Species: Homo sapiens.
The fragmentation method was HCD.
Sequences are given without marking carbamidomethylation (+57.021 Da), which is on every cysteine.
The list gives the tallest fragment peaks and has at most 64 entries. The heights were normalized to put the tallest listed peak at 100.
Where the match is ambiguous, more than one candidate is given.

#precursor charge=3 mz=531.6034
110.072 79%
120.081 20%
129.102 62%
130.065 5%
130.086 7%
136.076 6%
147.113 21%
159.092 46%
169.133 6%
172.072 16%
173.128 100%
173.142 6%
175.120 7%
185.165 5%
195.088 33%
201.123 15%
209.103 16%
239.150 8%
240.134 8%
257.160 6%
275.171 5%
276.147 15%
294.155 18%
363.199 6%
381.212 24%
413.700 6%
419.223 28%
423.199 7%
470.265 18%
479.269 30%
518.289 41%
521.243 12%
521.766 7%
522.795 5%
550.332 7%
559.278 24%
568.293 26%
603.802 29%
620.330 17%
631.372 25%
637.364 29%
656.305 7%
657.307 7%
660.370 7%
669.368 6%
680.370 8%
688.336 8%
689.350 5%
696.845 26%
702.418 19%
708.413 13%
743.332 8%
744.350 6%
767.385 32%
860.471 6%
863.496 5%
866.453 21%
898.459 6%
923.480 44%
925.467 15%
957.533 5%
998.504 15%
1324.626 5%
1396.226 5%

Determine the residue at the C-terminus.
K (lysine).

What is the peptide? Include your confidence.
- SLWAHTELHHAYK (99%)

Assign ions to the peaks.
110.072: H immonium
129.102: y1-H2O
130.086: y1-NH3
136.076: Y immonium
147.113: y1
159.092: W immonium
173.128: a2
201.123: b2
363.199: y3-H2O
381.212: y3
559.278: y9-H2O²⁺
603.802: y10²⁺
688.336: y11-NH3²⁺
696.845: y11²⁺
998.504: y8
Probable co-eluting peptide: HGVFVGSAMR (2+, m/z 530.77): y1 175.120, b2 195.088, b3 294.155, y7 767.385, y8 866.453, y9 923.480